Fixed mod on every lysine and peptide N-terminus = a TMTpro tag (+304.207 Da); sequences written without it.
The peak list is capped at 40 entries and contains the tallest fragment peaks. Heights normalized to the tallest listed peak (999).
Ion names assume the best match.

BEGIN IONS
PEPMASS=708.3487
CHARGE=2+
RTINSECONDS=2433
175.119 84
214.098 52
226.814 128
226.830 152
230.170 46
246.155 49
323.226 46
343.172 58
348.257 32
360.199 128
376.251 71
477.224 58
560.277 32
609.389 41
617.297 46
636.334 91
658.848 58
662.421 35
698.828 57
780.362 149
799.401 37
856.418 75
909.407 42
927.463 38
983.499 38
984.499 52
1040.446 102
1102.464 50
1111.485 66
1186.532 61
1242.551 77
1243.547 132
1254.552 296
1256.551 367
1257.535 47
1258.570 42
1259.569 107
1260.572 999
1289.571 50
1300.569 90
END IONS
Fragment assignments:
175.12 y1
246.16 y2
343.17 y3-17
348.26 a1
360.20 y3
376.25 b1
560.28 y5
617.30 y6
636.33 b3
780.36 y7
799.40 b4
856.42 b5
909.41 y8
927.46 b6
1040.45 y9
Candidate: AMEYGAENAR, probability 99%
Mods: only the fixed ones
Formula: C53[13C]7H95N15[15N]2O20S
Calculated monoisotopic mass: 1414.6836 Da
Error: -0.5 ppm
Precursor neutral mass: 1414.683 Da
Order taken from the database: none

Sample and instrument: Digestion was done with trypsin. For these measurements the instrument was Orbitrap Fusion Lumos.